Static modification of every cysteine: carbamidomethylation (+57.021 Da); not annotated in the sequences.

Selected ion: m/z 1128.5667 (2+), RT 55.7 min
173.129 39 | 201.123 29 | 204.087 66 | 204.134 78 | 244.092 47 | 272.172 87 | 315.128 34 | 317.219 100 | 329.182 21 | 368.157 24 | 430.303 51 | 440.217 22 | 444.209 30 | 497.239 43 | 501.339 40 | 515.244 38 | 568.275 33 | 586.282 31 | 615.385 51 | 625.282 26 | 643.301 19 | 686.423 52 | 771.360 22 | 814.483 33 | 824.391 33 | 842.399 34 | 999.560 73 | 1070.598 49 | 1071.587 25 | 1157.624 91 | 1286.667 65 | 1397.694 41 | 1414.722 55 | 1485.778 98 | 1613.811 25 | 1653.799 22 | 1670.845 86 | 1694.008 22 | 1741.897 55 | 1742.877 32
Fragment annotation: y2 204.134, y3 317.219, y4 430.303, y5 501.339, y6 615.385, y7 686.423, y8 814.483, y10 999.560, y11 1070.598, y12 1157.624, y13 1286.667, y14 1414.722, y15 1485.778, y16 1613.811, y17 1670.845, y18 1741.897, b2 201.123, b3 329.182, b4 444.209, b5 515.244, b6 586.282, b7 643.301, b8 771.360, b9 842.399, y14-NH3 1397.694, y17-NH3 1653.799, b5-H2O 497.239, b6-H2O 568.275, b9-H2O 824.391, a2 173.129, internal QD 244.092, internal QDA 315.128
Peptide call: TVQDAAGQAQESAGQQANALLGK
Confidence: confident, 99%
Modified residues: none; Formula: C92H154N30O36; Theoretical neutral mass: 2255.1142 Da; Precursor error: +2.1 ppm; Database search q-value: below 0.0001; Neutral mass: 2255.119 Da; Order not fixed by the main ion series: T1-V2, G14-Q15, G22-K23

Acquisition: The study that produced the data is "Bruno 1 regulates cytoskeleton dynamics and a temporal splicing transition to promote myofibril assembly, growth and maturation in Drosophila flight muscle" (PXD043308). The sample analysed here came from Drosophila melanogaster. Sample conditions: material: flight muscle. The protease here was trypsin. The peptide ions were fragmented by HCD; the mass spectrometer was Q Exactive HF.